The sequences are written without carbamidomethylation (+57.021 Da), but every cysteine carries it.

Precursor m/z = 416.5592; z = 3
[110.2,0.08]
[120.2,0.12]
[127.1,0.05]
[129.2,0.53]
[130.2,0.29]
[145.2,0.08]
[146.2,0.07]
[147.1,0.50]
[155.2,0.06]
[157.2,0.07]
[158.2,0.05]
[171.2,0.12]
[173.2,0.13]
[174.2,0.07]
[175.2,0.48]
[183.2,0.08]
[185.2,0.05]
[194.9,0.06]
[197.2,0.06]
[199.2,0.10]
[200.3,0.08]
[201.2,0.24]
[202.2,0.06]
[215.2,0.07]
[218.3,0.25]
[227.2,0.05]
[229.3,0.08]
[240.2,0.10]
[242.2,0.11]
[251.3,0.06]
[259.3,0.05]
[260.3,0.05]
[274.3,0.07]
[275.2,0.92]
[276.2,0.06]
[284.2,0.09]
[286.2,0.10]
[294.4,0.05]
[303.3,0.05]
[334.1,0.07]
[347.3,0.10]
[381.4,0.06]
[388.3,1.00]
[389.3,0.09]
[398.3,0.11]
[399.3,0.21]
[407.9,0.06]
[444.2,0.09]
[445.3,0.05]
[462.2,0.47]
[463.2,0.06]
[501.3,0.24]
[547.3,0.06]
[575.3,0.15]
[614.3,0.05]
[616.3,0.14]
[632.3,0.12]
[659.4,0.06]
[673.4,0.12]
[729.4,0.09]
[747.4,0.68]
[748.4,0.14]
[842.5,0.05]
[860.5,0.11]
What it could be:
  KW(+31.99)DLGDILGAK [90%]
Mods: dioxidation on W2
Elemental formula: C56H90N14O18
Precursor error: +0.0 ppm
Share of listed intensity explained: 62%
Bond coverage: 9 of 10
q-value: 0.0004
Neutral mass: 1246.656 Da
What each peak is: y1-H2O 129.2, y1 147.1, y2-NH3 201.2, y2 218.3, y5++ 251.3, y3 275.2, b2 347.3, y4 388.3, y4 13C 389.3, b3-H2O 444.2, b3 462.2, b3 13C 463.2, y5 501.3, a4 547.3, b4 575.3, b5-H2O 614.3, y6 616.3, b5 632.3, y7 673.4, b6 747.4, b6 13C 748.4, b7-H2O 842.5, b7 860.5

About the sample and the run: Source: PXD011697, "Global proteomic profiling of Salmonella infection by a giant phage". This sample is of Salmonella phage SPN3US origin. Sample details: material: cells; medium: M9CA medium with glucose. Proteins were proteolysed with trypsin. Tandem mass spectra were obtained on Orbitrap Fusion Lumos. MS2 resolution: low (0.5 m/z tolerance).